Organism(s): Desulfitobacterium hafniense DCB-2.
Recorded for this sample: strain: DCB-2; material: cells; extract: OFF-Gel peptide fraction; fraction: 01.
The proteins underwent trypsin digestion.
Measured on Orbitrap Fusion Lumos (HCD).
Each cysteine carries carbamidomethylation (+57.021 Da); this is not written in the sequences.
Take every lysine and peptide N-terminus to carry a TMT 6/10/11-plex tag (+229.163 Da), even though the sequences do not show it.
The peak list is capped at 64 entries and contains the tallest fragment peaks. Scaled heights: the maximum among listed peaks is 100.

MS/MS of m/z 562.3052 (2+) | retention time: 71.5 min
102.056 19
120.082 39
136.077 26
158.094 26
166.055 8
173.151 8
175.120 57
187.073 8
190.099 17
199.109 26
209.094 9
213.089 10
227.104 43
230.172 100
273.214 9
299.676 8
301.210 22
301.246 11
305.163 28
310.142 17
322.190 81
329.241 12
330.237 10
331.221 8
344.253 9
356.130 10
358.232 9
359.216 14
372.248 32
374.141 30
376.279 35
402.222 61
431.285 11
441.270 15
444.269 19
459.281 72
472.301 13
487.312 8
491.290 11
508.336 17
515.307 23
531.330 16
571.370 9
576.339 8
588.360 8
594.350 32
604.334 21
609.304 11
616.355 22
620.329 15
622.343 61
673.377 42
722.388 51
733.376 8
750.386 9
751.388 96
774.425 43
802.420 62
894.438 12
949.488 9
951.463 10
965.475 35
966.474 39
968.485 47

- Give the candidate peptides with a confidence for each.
  AVTDGEFR (0.95)

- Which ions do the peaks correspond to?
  {"E immonium": 102.056, "F immonium": 120.082, "y1-17": 158.094, "y1": 175.120, "whole tag": 230.172, "a1": 273.214, "b1": 301.210, "y2-17": 305.163, "y2": 322.190, "a4": 588.360, "b4": 616.355, "b5": 673.377, "a6": 774.425, "b6": 802.420, "b7": 949.488}

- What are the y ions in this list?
  y1 and y2.

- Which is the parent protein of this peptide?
  Cobalamin-independent methionine synthase MetE C-terminal/archaeal domain-containing protein (DSY3878, Q24QM5), residues 69 to 76.

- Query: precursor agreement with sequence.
  m/z calculated: 562.3009. Resulting error: +7.7 ppm.